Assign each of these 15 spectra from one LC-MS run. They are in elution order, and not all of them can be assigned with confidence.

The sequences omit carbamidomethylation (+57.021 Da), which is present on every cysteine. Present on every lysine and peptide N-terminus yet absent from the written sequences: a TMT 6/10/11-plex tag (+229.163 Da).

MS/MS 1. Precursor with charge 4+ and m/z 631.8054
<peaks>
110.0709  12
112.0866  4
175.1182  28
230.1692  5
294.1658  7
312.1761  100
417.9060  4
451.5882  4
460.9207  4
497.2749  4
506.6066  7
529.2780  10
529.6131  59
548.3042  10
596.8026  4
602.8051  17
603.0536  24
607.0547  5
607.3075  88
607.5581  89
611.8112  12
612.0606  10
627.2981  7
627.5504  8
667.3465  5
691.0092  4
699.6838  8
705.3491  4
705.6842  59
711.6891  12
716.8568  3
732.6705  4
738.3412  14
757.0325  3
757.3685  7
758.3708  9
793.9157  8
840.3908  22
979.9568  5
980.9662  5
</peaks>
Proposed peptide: YKETDREHS(+79.97)PTSQDHR (0.90)
Bond coverage: 7 of 15
Peak labels: 312.1761 [y2], 607.5581 [precursor-H3PO4 4+ isotope], 607.3075 [precursor-H3PO4 4+], 175.1182 [y1], 840.3908 [y7], 738.3412 [b14 3+], 110.0709 [imm H], 548.3042 [b5 2+], 627.5504 [precursor-NH3 4+], 793.9157 [b9-H3PO4 2+], 627.2981 [precursor-H2O 4+], 506.6066 [b8 3+], 294.1658 [y2-H2O], 230.1692 [whole tag], 460.9207 [b7 3+], 417.9060 [b6 3+], 112.0866 [imm R-NH3]

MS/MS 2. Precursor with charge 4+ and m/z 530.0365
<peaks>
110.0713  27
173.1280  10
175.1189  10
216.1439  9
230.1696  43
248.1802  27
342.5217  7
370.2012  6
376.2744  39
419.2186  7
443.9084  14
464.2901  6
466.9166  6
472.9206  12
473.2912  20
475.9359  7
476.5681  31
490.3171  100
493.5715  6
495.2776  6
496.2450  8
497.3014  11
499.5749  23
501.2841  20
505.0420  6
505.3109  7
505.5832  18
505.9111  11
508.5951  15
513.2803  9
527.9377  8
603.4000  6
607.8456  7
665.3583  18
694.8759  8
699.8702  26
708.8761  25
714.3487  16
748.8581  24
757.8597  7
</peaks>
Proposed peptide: KRS(+79.97)DTEGDSLNK (0.98)
Bond coverage: 6 of 11
Peak labels: 490.3171 [y2], 230.1696 [whole tag], 376.2744 [y1], 476.5681 [b8 3+], 708.8761 [b9-H3PO4 2+], 748.8581 [b9-H2O 2+], 473.2912 [y2-NH3], 505.5832 [b9 3+], 665.3583 [b8-H3PO4 2+], 714.3487 [b8 2+], 513.2803 [b4 2+], 757.8597 [b9 2+], 607.8456 [b7-H3PO4 2+], 419.2186 [b6 3+], 342.5217 [b4 3+], 603.4000 [y3], 464.2901 [b4-H3PO4 2+]

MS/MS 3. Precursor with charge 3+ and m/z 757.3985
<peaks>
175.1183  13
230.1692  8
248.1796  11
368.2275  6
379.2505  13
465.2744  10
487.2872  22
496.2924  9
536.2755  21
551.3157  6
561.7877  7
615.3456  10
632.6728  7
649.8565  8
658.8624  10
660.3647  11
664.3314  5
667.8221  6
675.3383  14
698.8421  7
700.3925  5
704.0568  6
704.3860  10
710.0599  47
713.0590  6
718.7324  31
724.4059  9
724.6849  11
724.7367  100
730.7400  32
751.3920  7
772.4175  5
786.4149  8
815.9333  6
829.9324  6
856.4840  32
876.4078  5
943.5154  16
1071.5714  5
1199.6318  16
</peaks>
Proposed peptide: KTS(+79.97)TDQQSPVSTSPIR (0.75); else KT(+79.97)STDQQSPVSTSPIR (0.10)
The peaks do not settle the modification site.
Peak labels (top candidate): 724.7367 [precursor-H3PO4 3+], 856.4840 [y8], 487.2872 [b5-H3PO4 2+], 536.2755 [b5 2+], 943.5154 [y9], 1199.6318 [y11], 379.2505 [b3-H3PO4 2+], 175.1183 [y1], 660.3647 [y6], 615.3456 [b7-H3PO4 2+], 658.8624 [b8-H3PO4 2+], 230.1692 [whole tag], 751.3920 [precursor-H2O 3+], 698.8421 [b8-H2O 2+], 551.3157 [b6-H3PO4 2+], 368.2275 [y3-NH3], 1071.5714 [y10], 664.3314 [b7 2+]

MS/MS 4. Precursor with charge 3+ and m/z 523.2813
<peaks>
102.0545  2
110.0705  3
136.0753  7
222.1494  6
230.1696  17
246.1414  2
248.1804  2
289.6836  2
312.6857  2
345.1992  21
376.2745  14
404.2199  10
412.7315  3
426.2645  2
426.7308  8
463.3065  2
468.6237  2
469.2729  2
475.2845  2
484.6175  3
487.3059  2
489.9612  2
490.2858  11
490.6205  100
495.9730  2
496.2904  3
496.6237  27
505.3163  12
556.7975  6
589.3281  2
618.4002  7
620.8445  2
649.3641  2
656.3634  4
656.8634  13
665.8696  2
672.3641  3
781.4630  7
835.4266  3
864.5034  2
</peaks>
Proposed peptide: GRYT(+79.97)YLEK (0.99)
Bond coverage: 5 of 7
Peak labels: 490.6205 [precursor-H3PO4 3+], 345.1992 [b4-H3PO4 2+], 230.1696 [whole tag], 376.2745 [y1], 505.3163 [y2], 426.7308 [b5-H3PO4 2+], 618.4002 [y3], 136.0753 [imm Y], 781.4630 [y4], 222.1494 [b2 2+], 864.5034 [y5-H3PO4], 487.3059 [y2-H2O], 426.2645 [b2-NH3], 589.3281 [b3-NH3], 102.0545 [imm E]

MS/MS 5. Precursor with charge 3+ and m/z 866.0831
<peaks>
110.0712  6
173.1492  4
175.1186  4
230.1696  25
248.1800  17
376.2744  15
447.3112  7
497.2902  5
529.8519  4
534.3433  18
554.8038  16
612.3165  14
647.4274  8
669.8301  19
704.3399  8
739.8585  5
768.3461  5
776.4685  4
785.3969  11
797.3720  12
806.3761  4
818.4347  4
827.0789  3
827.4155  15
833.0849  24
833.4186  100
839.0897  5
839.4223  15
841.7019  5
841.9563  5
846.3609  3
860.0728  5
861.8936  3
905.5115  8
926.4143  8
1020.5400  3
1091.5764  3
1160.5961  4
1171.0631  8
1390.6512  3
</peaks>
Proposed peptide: GGKYEDDDS(+79.97)ADEEISAK (0.99)
Bond coverage: 12 of 16
Peak labels: 833.4186 [precursor-H3PO4 3+], 230.1696 [whole tag], 669.8301 [b8 2+], 534.3433 [y3], 554.8038 [b6 2+], 376.2744 [y1], 612.3165 [b7 2+], 797.3720 [b11-H3PO4 2+], 905.5115 [y6], 926.4143 [b13-H3PO4 2+], 704.3399 [b9-H3PO4 2+], 647.4274 [y4], 447.3112 [y2], 497.2902 [b5 2+], 860.0728 [precursor-H2O 3+], 739.8585 [b10-H3PO4 2+], 776.4685 [y5], 1160.5961 [y9-H3PO4], 861.8936 [b12-H3PO4 2+], 1020.5400 [y7], 1091.5764 [y8], 846.3609 [b11 2+], 1390.6512 [y11-H3PO4]

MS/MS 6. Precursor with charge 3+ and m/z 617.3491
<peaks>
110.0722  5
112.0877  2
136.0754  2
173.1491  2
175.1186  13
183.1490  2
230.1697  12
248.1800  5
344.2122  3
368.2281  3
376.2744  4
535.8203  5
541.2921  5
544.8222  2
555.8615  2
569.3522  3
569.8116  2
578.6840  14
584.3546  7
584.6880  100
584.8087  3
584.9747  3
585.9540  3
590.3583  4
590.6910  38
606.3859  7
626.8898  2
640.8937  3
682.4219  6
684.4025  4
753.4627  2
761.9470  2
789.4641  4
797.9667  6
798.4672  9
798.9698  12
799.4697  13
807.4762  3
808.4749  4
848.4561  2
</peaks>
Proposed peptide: NQS(+79.97)TKAPISPLR (0.98)
Bond coverage: 6 of 11
Peak labels: 584.6880 [precursor-H3PO4 3+], 175.1186 [y1], 230.1697 [whole tag], 606.3859 [y9 2+], 682.4219 [y6], 541.2921 [b3-H3PO4], 535.8203 [b6-H3PO4 2+], 684.4025 [b9-H3PO4 2+], 368.2281 [y3-NH3], 584.8087 [b6 2+], 640.8937 [b8-H3PO4 2+], 344.2122 [b1], 753.4627 [y7], 555.8615 [y8 2+], 112.0877 [imm R-NH3]

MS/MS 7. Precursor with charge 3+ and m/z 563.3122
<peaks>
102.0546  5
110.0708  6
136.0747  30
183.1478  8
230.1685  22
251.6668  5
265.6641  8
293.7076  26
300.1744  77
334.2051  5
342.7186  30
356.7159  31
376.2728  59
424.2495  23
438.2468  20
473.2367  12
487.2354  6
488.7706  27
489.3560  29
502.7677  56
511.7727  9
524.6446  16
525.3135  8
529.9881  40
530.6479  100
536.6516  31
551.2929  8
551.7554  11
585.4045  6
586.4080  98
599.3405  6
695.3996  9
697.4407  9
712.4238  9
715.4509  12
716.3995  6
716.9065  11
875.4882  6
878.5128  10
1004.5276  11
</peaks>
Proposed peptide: RSGS(+79.97)IYEPLK (0.98)
Bond coverage: 6 of 9
Peak labels: 530.6479 [precursor-H3PO4 3+], 586.4080 [y3], 300.1744 [b4-H3PO4 2+], 376.2728 [y1], 502.7677 [b7-H3PO4 2+], 356.7159 [b5-H3PO4 2+], 136.0747 [imm Y], 489.3560 [y2], 293.7076 [y3 2+], 230.1685 [whole tag], 438.2468 [b6-H3PO4 2+], 715.4509 [y4], 1004.5276 [b7-H3PO4], 551.7554 [b7 2+], 878.5128 [y5], 697.4407 [y4-H2O], 712.4238 [b5-H3PO4], 265.6641 [b3 2+], 551.2929 [b8-H3PO4 2+], 487.2354 [b6 2+], 875.4882 [b6-H3PO4], 599.3405 [b4-H3PO4], 102.0546 [imm E]

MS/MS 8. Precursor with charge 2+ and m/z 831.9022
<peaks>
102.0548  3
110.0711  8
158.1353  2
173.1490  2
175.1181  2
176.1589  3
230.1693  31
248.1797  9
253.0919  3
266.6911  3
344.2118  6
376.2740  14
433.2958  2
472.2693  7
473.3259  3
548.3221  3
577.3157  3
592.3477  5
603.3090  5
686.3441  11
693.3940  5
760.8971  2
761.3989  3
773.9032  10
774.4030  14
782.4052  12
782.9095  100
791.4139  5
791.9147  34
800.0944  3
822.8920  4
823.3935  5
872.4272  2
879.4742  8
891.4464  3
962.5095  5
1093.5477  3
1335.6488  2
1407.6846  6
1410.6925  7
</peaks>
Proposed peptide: NQMT(+79.97)WTSEK (0.99)
Bond coverage: 7 of 8
Peak labels: 782.9095 [precursor-H3PO4 2+], 230.1693 [whole tag], 376.2740 [y1], 686.3441 [b4-H3PO4], 879.4742 [y5], 472.2693 [b2], 344.2118 [b1], 693.3940 [y4], 603.3090 [b3], 592.3477 [y3], 962.5095 [y6-H3PO4], 823.3935 [precursor-H2O 2+ isotope], 822.8920 [precursor-H2O 2+], 1093.5477 [y7-H3PO4], 102.0548 [imm E], 872.4272 [b5-H3PO4]

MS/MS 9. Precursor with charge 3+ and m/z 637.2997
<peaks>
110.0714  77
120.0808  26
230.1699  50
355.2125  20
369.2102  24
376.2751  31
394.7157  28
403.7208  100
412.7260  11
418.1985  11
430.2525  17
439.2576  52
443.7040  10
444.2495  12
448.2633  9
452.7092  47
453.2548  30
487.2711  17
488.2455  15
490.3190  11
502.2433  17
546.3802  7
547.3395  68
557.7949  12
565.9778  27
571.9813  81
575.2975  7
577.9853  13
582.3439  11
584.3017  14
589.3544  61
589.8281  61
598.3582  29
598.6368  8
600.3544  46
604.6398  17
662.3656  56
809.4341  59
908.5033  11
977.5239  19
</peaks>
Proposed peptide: TSS(+79.97)LHS(+79.97)VFDGNK (0.45); else TS(+79.97)SLHS(+79.97)VFDGNK (0.35); else T(+79.97)SSLHS(+79.97)VFDGNK (0.15)
The peaks do not settle the modification site.
Peak labels (top candidate): 110.0714 [imm H], 547.3395 [y3], 809.4341 [y5], 662.3656 [y4], 230.1699 [whole tag], 452.7092 [b6-H3PO4 2+], 600.3544 [b4-H3PO4], 376.2751 [y1], 120.0808 [imm F], 369.2102 [b5-H3PO4 2+], 977.5239 [y7-H3PO4], 604.6398 [precursor-H3PO4 3+], 487.2711 [b3-H3PO4], 502.2433 [b7-H3PO4 2+], 557.7949 [y8-H3PO4 2+], 418.1985 [b5 2+], 908.5033 [y6], 490.3190 [y2]

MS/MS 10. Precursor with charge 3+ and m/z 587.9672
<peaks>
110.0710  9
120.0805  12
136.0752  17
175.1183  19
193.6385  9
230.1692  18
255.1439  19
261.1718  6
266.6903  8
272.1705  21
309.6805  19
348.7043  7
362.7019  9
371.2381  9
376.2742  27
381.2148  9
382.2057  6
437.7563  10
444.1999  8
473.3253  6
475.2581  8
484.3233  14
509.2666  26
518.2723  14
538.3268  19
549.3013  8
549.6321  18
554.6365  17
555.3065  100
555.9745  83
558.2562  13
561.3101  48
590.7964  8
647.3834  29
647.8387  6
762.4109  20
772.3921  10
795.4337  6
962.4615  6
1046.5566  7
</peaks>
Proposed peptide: RYS(+79.97)GNLDYLVPR (0.99)
Bond coverage: 9 of 11
Peak labels: 555.3065 [precursor-H3PO4 3+], 647.3834 [y5], 509.2666 [b7-H3PO4 2+], 272.1705 [y2], 762.4109 [y6], 309.6805 [b3-H3PO4 2+], 175.1183 [y1], 255.1439 [y2-NH3], 230.1692 [whole tag], 136.0752 [imm Y], 484.3233 [y4], 558.2562 [b7 2+], 193.6385 [b1 2+], 371.2381 [y3], 590.7964 [b8-H3PO4 2+], 444.1999 [b5 2+], 1046.5566 [y9]

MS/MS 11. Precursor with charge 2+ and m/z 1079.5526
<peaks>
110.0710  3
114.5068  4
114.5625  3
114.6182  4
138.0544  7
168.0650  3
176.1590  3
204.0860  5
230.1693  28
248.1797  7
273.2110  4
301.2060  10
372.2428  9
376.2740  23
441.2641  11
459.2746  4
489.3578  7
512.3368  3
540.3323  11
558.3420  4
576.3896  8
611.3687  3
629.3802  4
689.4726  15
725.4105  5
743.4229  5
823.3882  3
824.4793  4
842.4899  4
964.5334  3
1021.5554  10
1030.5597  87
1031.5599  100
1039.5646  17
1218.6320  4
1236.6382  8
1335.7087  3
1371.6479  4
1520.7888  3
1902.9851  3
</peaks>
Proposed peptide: AAS(+79.97)VANVGSQCDLSLK (0.80); else AASVANVGS(+79.97)QCDLSLK (0.20)
The peaks do not settle the modification site.
Peak labels (top candidate): 1030.5597 [precursor-H3PO4 2+], 230.1693 [whole tag], 376.2740 [y1], 689.4726 [y4], 441.2641 [b3-H3PO4], 540.3323 [b4-H3PO4], 301.2060 [b1], 372.2428 [b2], 576.3896 [y3], 1236.6382 [y9], 489.3578 [y2], 725.4105 [b6-H3PO4], 273.2110 [a1], 824.4793 [b7-H3PO4], 1371.6479 [b12-H3PO4], 1218.6320 [y9-H2O], 1520.7888 [y12], 611.3687 [b5-H3PO4], 964.5334 [y6], 823.3882 [b6], 1335.7087 [y10]

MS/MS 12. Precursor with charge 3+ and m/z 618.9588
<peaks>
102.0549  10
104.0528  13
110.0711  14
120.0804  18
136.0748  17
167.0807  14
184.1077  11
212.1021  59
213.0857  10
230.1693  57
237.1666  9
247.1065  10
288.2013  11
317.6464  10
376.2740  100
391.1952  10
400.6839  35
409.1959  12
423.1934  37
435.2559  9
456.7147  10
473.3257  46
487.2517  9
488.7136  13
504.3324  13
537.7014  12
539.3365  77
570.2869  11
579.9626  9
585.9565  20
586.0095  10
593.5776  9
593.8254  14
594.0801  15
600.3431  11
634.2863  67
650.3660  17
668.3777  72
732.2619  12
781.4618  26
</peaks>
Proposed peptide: GMS(+79.97)M(+15.99)PNMLEYK (0.90); else GM(+15.99)S(+79.97)MPNMLEYK (0.10)
The peaks do not settle the modification site.
Bond coverage: 5 of 10
Peak labels (top candidate): 376.2740 [y1], 539.3365 [y2], 668.3777 [y3], 634.2863 [b4-H3PO4], 212.1021 [internal PN], 230.1693 [whole tag], 781.4618 [y4], 650.3660 [y3-H2O], 136.0748 [imm Y], 104.0528 [imm M], 732.2619 [b4], 184.1077 [internal PN-CO], 102.0549 [imm E], 487.2517 [b3-H3PO4]

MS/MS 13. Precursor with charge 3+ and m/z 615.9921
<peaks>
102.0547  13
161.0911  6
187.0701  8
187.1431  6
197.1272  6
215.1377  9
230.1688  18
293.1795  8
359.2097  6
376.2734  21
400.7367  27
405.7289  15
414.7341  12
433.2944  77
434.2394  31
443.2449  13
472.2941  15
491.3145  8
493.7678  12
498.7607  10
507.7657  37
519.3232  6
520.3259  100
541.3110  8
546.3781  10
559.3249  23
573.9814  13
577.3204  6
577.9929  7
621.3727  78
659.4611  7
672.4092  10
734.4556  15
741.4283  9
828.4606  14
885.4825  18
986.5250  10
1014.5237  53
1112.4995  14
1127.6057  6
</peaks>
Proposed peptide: ELSLS(+79.97)SGELTSGK (0.75); else ELSLSS(+79.97)GELTSGK (0.25)
The peaks do not settle the modification site.
Peak labels (top candidate): 520.3259 [y3], 621.3727 [y4], 433.2944 [y2], 1014.5237 [b8-H3PO4], 559.3249 [b3], 376.2734 [y1], 230.1688 [whole tag], 885.4825 [b7-H3PO4], 472.2941 [b2], 734.4556 [y5], 1112.4995 [b8], 828.4606 [b6-H3PO4], 102.0547 [imm E], 672.4092 [b4], 215.1377 [internal LT], 741.4283 [b5-H3PO4], 541.3110 [b3-H2O], 187.0701 [internal GE], 197.1272 [internal LT-H2O], 187.1431 [internal LT-CO], 359.2097 [b1], 1127.6057 [b9-H3PO4]

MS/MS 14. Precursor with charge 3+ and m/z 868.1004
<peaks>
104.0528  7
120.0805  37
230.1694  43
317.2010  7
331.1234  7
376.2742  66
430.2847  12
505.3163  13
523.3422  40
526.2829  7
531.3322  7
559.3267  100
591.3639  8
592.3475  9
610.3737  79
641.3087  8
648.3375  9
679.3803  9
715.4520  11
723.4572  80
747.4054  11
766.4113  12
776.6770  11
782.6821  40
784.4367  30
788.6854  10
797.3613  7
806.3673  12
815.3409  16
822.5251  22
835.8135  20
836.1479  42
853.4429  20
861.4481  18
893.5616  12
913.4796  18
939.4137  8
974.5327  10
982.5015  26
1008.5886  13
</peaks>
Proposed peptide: SLEPQES(+79.97)PSDSQDAVLSFK (0.85)
Bond coverage: 12 of 18
Peak labels: 559.3267 [b3], 723.4572 [y4], 610.3737 [y3], 376.2742 [y1], 230.1694 [whole tag], 523.3422 [y2], 120.0805 [imm F], 784.4367 [b5], 982.5015 [b7-H3PO4], 822.5251 [y5], 913.4796 [b6], 1008.5886 [y7], 430.2847 [b2], 893.5616 [y6], 331.1234 [internal DSQ], 317.2010 [b1], 531.3322 [a3]

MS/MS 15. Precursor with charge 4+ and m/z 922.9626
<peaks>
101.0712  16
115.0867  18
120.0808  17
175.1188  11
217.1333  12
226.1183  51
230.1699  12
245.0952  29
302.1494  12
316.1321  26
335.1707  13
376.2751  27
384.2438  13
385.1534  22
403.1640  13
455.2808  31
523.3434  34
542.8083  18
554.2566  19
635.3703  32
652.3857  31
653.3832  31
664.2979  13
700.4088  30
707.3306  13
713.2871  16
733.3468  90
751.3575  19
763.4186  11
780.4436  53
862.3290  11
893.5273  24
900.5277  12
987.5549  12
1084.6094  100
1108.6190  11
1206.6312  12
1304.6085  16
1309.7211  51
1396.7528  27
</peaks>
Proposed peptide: GVS(+79.97)PTPPSASNPFGATPM(+15.99)ASISPQPSSLGLNQLR (0.90)
Bond coverage: 9 of 33
Peak labels: 1084.6094 [y10], 733.3468 [b5-H2O], 226.1183 [internal PQ], 1309.7211 [y12], 653.3832 [b5-H3PO4], 455.2808 [b3-H3PO4], 700.4088 [y6], 245.0952 [internal PM(+15.99)], 1396.7528 [y13], 316.1321 [internal PM(+15.99)A], 554.2566 [internal PPSASN], 751.3575 [b5], 542.8083 [y10 2+], 120.0808 [imm F], 101.0712 [imm Q], 1304.6085 [b11], 403.1640 [internal PM(+15.99)AS], 302.1494 [internal PFG], 987.5549 [y9], 1206.6312 [b11-H3PO4], 900.5277 [y8], 230.1699 [whole tag], 175.1188 [y1]

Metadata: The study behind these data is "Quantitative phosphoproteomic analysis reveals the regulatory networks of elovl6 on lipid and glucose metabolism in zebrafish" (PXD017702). The biological material was derived from Danio rerio. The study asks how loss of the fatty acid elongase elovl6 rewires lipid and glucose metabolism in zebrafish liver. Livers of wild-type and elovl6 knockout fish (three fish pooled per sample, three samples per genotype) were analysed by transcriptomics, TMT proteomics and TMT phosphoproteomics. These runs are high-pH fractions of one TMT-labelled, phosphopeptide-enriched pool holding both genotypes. Conditions of this sample: material: liver; extract: IMAC phosphopeptide enrichment; tmt mix: wild type and elovl6 knockout livers. Digestion enzyme: trypsin. Mass spectrometer Q Exactive Plus, fragmentation HCD.